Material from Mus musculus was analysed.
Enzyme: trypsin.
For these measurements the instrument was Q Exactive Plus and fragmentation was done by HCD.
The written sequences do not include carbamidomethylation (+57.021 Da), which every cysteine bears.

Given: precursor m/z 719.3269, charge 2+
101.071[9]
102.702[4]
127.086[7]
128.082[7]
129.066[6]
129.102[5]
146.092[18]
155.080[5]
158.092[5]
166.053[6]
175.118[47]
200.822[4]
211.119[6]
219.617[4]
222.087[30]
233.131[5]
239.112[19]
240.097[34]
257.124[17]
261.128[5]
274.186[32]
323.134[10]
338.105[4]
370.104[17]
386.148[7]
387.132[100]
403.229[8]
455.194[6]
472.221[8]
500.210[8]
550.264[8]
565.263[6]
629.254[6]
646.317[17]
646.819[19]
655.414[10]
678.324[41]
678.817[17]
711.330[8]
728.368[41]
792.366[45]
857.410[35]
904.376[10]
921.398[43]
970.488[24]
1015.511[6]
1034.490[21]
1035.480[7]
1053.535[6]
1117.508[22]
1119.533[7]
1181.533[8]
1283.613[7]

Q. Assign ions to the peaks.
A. 175.118 y1+; 274.186 y2+; 403.229 y3+; 550.264 y4+; 678.324 y5+; 792.366 y6+; 921.398 y7+; 1034.490 y8+; 1181.533 y9+; 257.124 b2+; 158.092 y1-NH3+; 728.368 y6-CH4SO+; 857.410 y7-CH4SO+; 904.376 y7-NH3+; 970.488 y8-CH4SO+; 239.112 b2-H2O+; 240.097 b2-NH3+; 386.148 b3-H2O+; 387.132 b3-NH3+; 629.254 b5-NH3+; 101.071 a1+; 233.131 int(M[Oxidation]L-CO); 261.128 int(M[Oxidation]L)

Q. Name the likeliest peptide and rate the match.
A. QQM[Oxidation]LENQM[Oxidation]EVR - 0.99

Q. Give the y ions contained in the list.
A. y1, y2, y3, y4, y5, y6, y7, y8 and y9.